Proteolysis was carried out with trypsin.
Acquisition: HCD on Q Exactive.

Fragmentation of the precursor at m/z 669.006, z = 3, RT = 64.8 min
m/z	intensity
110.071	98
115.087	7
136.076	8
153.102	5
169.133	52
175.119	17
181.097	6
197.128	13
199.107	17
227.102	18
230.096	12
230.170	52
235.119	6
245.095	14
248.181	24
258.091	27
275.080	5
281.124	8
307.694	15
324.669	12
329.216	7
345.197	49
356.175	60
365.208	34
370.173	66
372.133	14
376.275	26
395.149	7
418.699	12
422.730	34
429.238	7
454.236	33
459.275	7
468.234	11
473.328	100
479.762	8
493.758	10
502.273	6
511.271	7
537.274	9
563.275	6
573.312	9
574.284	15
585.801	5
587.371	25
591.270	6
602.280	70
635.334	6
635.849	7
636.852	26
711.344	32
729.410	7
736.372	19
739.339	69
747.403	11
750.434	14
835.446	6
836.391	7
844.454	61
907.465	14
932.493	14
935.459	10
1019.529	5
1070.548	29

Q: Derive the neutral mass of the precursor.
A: Taking the proton mass 1.00728 off the m/z and then multiplying by 3 gives 2003.996 Da.

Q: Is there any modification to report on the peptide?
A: Yes: a TMT 6/10/11-plex tag on the N-terminus, carbamidomethylation on C3, carbamidomethylation on C10 and a TMT 6/10/11-plex tag on K13.

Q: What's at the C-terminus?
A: Lysine (K)

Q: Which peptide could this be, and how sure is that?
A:
#1 [+229.1629]-DPC[+57.0215]HPVPEPC[+57.0215]NPK[+229.1629]	very strong

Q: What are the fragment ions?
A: 110.071 immonium H, 169.133 internal-PV-CO, 197.128 internal-PV, 199.107 internal-PE-CO, 227.102 internal-PE, 230.096 internal-PC[+57.0215]-CO, 230.170 whole tag, 235.119 internal-HP, 258.091 internal-PC[+57.0215], 275.080 internal-C[+57.0215]N, 345.197 b(1), 370.173 b(4)^2, 372.133 internal-PC[+57.0215]N, 376.275 y(1), 395.149 internal-PC[+57.0215]H, 418.699 b(5)^2, 422.730 y(5)^2, 468.234 b(6)^2, 473.328 y(2), 574.284 a(3), 587.371 y(3), 591.270 internal-PC[+57.0215]HPV, 602.280 b(3), 711.344 a(4), 739.339 b(4), 747.403 y(4), 836.391 b(5), 844.454 y(5), 907.465 a(6), 935.459 b(6), 1070.548 y(7)
Likely co-fragmented peptide: [+229.1629]-RLDDQESPVYAAQQR (3+, m/z 669.01): 175.119 y(1), 502.273 y(4), 573.312 y(5), 729.410 b(4), 736.372 y(6), 835.446 y(7), 932.493 y(8), 1019.529 y(9)